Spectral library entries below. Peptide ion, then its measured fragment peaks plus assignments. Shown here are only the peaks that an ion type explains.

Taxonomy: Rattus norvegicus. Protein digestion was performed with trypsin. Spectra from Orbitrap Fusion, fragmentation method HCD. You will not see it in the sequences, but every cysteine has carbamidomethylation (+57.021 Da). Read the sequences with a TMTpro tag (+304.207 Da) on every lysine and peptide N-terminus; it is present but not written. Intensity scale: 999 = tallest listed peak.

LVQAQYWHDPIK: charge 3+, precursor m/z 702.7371
136.076 186 immonium Y
159.092 412 immonium W
200.103 63 internal QA
228.134 31 internal VQ
253.093 354 internal HD
296.151 22 internal WH-CO
305.214 104 intact tag
324.145 97 internal WH
328.161 33 internal QAQ
390.303 92 a1
418.298 276 b1
439.172 85 internal WHD
451.320 464 y1
457.275 54 y5(2+)
489.371 28 a2
517.367 326 b2
564.403 96 y2
602.235 37 internal YWHD
645.425 331 b3
661.456 999 y3
688.466 29 a4
716.462 235 b4
723.378 132 b9(2+)
758.473 24 y4-H2O
776.483 164 y4
816.525 50 a5
844.520 424 b5
913.542 81 y5
979.588 68 a6
1007.583 273 b6
1099.622 28 y6
1165.668 45 a7
1193.661 65 b7
Match confidence: 99%